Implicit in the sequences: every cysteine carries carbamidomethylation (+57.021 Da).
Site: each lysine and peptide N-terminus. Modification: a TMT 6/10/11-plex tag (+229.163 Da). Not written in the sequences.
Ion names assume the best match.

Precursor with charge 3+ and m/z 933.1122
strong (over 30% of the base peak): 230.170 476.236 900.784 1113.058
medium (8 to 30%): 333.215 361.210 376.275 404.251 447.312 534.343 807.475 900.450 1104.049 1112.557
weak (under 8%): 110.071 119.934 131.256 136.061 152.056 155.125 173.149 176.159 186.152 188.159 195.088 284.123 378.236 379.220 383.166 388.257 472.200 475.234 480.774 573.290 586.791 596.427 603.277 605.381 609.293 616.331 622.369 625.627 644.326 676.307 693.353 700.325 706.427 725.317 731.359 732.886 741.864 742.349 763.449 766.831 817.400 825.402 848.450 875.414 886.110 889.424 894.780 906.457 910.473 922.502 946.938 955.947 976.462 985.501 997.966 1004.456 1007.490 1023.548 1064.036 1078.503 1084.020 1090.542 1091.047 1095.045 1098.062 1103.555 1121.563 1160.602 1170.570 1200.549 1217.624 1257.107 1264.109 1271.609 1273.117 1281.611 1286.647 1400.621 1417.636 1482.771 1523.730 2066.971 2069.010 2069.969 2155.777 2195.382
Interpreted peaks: 376.275 is y1, 447.312 is y2, 534.343 is y3, 605.381 is y4, 706.427 is y5, 807.475 is y6, 922.502 is y7, 1023.548 is y8, 1160.602 is y9, 1217.624 is y10, 742.349 is y12(2+), 2066.971 is y18, 361.210 is b1, 476.236 is b2, 573.290 is b3, 644.326 is b4, 731.359 is b5, 875.414 is b7, 1004.456 is b8, 609.293 is b10(2+), 1286.647 is y11-H3PO4, 1482.771 is y13-H3PO4, 848.450 is y15-H3PO4(2+), 1064.036 is y20-H3PO4(2+), 1112.557 is y21-H3PO4(2+), 1200.549 is b10-NH3, 741.864 is b13-H3PO4(2+), 889.424 is b16-H3PO4(2+), 946.938 is b17-H3PO4(2+), 333.215 is a1, 616.331 is a4, 976.462 is a8, 900.450 is precursor-H3PO4(3+), 195.088 is internal-GH, 284.123 is internal-DPA, 110.071 is H immonium, 230.170 is tag ion, 900.784 is precursor-H3PO4(3+) 13C, 1113.058 is y21-H3PO4(2+) 13C
Call: MDPASSGEGRPVS(ph)GHTDTTASAK 99%
Mods: phosphorylation on S13
Formula: C106[13C]8H188N31[15N]2O44PS
Calculated mass: 2796.3155 Da
Precursor mass error: -0.3 ppm
Backbone bonds with an ion: 19 of 22
From protein: G protein-regulated inducer of neurite outgrowth 1 (GPRIN1, Q7Z2K8)
Organism: Homo sapiens

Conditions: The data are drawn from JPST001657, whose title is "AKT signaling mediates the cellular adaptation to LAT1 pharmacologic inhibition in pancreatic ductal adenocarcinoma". Taxonomy: Homo sapiens. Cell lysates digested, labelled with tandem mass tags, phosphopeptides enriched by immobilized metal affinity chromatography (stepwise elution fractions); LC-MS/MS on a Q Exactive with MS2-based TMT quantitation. The proteins were cleaved with trypsin. The instrument in this experiment was Q Exactive.